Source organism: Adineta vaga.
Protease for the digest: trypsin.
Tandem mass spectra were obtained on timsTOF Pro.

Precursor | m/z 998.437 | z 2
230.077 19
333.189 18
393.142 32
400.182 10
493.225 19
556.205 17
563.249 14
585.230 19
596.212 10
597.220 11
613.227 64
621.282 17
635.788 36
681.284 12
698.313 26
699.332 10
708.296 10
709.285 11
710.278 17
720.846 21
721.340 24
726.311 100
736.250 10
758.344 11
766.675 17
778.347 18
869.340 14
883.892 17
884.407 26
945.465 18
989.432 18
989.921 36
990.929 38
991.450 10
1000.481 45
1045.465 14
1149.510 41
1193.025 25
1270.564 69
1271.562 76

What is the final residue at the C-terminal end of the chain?
Lysine, written K.

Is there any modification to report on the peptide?
Yes: carbamidomethylation on C14.

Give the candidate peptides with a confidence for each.
NDYYGLPQGTEHQC[Carbamidomethyl]WK (99%)

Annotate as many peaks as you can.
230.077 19 b2
333.189 18 y2
393.142 32 b3
400.182 10 unassigned
493.225 19 y3
556.205 17 b4
563.249 14 unassigned
585.230 19 a5
596.212 10 unassigned
597.220 11 unassigned
613.227 64 b5
621.282 17 y4
635.788 36 y10²⁺
681.284 12 unassigned
698.313 26 a6
699.332 10 unassigned
708.296 10 b6-H2O
709.285 11 b6-NH3
710.278 17 unassigned
720.846 21 y12²⁺
721.340 24 unassigned
726.311 100 b6
736.250 10 unassigned
758.344 11 y5
766.675 17 unassigned
778.347 18 unassigned
869.340 14 unassigned
883.892 17 y14²⁺
884.407 26 unassigned
945.465 18 unassigned
989.432 18 precursor-H2O²⁺
989.921 36 precursor-NH3²⁺
990.929 38 unassigned
991.450 10 unassigned
1000.481 45 unassigned
1045.465 14 y8
1149.510 41 unassigned
1193.025 25 unassigned
1270.564 69 y10
1271.562 76 y10 M+1

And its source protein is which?
EF-hand domain-containing protein (EDS130_LOCUS21710, A0A814RGL0, Adineta ricciae), residues 142 to 157 (shared; other genes: 6).

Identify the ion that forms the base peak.
m/z 726.311 is identified as b6, representing the first 6 residues (NDYYGL), charge 1+.